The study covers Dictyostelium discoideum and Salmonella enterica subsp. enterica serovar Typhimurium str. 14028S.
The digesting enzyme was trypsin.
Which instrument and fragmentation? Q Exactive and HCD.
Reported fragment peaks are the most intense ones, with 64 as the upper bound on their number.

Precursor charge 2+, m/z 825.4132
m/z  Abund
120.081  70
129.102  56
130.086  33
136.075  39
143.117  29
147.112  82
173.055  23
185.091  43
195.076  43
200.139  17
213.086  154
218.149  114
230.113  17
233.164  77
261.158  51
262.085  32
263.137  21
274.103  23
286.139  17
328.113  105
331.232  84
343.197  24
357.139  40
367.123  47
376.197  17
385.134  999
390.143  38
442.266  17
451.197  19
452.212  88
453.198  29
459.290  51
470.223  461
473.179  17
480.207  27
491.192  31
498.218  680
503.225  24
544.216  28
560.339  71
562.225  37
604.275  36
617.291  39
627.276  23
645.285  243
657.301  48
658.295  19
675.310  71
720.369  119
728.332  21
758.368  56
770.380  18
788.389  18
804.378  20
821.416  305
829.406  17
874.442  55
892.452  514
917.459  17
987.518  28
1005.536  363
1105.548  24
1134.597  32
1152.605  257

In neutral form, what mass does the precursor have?
Applying (m/z − 1.00728) × 2 yields 1648.812 Da.

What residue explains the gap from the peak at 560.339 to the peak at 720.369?
The step is 160.030; cysteine (C) with carbamidomethylation has residue mass 160.031 and matches it.

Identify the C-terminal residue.
K, that is, lysine.

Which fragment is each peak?
Imm-F (120.081) | y1-H2O (129.102) | y1-NH3 (130.086) | y1 (147.112) | int(DG) (173.055) | a2 (185.091) | b2-H2O (195.076) | y2-H2O (200.139) | b2 (213.086) | y2 (218.149) | int(TQ) (230.113) | int(LF-CO) (233.164) | int(LF) (261.158) | int(TC[Carbamidomethyl]) (262.085) | int(TDG) (274.103) | int(DGL) (286.139) | b3 (328.113) | y3 (331.232) | int(TQI) (343.197) | a4 (357.139) | b4-H2O (367.123) | b4 (385.134) | int(C[Carbamidomethyl]TQ) (390.143) | y4-NH3 (442.266) | y4 (459.290) | a5 (470.223) | b5-H2O (480.207) | int(TC[Carbamidomethyl]TQ) (491.192) | b5 (498.218) | int(C[Carbamidomethyl]TQI) (503.225) | y5 (560.339) | a6 (617.291) | b6-H2O (627.276) | b6 (645.285) | y6 (720.369) | b7 (758.368) | y7 (821.416) | b8 (829.406) | y8-H2O (874.442) | y8 (892.452) | y9-H2O (987.518) | y9 (1005.536) | y10-H2O (1134.597) | y10 (1152.605)

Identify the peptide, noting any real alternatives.
[Gln->pyro-Glu]-QTDGLFLATC[Carbamidomethyl]TQIAK
Confidence: 99%
Not ruled out: none found